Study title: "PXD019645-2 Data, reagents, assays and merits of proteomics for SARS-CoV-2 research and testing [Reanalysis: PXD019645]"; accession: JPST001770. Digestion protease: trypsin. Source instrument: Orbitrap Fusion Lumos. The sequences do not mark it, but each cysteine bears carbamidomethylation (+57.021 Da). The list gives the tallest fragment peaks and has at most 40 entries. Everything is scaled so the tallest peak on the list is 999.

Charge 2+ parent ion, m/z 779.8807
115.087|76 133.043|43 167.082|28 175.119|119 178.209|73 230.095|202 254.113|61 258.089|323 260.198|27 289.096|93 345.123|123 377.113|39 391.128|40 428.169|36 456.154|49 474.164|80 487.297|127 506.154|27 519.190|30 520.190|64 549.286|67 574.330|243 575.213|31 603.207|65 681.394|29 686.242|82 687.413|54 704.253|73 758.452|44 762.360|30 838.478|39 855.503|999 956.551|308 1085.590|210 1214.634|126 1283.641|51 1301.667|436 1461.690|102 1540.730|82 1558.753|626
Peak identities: y1 (175.119), y4 (487.297), y5 (574.330), y6 (687.413), y7 (758.452), y8 (855.503), y9 (956.551), y10 (1085.590), y11 (1214.634), y12 (1301.667), y13 (1461.690), b2 (258.089), b3 (345.123), b4 (474.164), b5 (603.207), b6 (704.253), y8-NH3 (838.478), b4-H2O (456.154), b6-H2O (686.242), a2 (230.095), a5 (575.213), precursor (1558.753), internal CSE (377.113), internal CSEE (506.154), Imm-C(cam) (133.043)
First choice: PCSEETPAISPSKR 99%
Mods: only the fixed ones; Formula: C64H107N19O24S; Monoisotopic mass: 1557.7457 Da; Precursor error: +0.7 ppm; Share of listed intensity explained: 85%; Bonds covered: 11 of 13; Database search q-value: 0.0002; Neutral mass: 1557.747 Da; Residues whose order the peaks leave open: P11-K13